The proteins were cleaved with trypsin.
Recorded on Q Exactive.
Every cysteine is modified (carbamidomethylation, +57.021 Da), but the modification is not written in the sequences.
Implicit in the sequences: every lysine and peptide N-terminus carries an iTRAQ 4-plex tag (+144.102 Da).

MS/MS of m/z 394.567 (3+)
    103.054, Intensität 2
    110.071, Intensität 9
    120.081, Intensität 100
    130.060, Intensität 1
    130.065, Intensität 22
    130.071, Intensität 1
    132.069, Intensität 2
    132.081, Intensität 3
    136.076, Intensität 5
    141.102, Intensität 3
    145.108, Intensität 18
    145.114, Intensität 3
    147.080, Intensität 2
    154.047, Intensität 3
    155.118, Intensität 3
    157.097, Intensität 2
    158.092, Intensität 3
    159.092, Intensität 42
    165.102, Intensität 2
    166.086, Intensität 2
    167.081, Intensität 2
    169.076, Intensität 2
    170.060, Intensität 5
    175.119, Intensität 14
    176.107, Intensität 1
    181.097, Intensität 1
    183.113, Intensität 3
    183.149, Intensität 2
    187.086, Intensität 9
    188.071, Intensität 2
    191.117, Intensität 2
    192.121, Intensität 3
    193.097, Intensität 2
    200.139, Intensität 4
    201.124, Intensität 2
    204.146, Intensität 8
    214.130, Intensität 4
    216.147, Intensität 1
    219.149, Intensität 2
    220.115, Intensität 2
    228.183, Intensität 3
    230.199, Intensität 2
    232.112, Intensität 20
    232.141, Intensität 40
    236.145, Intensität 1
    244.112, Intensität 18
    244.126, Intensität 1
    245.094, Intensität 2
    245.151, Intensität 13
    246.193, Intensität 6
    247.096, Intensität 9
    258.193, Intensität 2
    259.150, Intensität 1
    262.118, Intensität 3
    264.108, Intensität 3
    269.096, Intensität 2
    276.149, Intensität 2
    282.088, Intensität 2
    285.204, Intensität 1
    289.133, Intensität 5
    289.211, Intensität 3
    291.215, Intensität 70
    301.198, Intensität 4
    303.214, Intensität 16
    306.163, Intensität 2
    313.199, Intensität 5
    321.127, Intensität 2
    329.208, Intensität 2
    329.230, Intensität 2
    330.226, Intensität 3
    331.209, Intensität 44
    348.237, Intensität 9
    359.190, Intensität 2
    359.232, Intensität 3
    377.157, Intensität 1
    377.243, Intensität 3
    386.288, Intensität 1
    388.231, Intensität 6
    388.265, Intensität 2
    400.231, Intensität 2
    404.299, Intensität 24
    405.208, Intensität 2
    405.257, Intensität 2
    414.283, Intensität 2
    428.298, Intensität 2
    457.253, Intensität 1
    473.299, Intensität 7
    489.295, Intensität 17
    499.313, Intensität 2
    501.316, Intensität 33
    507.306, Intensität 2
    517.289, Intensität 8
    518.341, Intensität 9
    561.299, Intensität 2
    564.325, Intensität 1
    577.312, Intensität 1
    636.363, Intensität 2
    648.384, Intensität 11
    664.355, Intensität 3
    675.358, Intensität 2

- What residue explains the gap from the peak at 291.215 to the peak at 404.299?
  The match is leucine or isoleucine (L/I): gap 113.084, residue mass 113.084.

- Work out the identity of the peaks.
  291.215  y_1
404.299  y_2
518.341  y_3
232.141  b_1
331.209  b_2
517.289  b_3
664.355  b_4
386.288  y_2-H2O
501.316  y_3-NH3
648.384  y_4-NH3
313.199  b_2-H2O
204.146  a_1
303.214  a_2
489.295  a_3
636.363  a_4
262.118  internal FN
120.081  imm F
159.092  imm W
145.108  intact tag

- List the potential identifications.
  SVWFNLK
Posterior probability: 0.99

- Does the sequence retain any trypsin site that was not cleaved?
  No, none.

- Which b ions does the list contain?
  b1, b2, b3 and b4.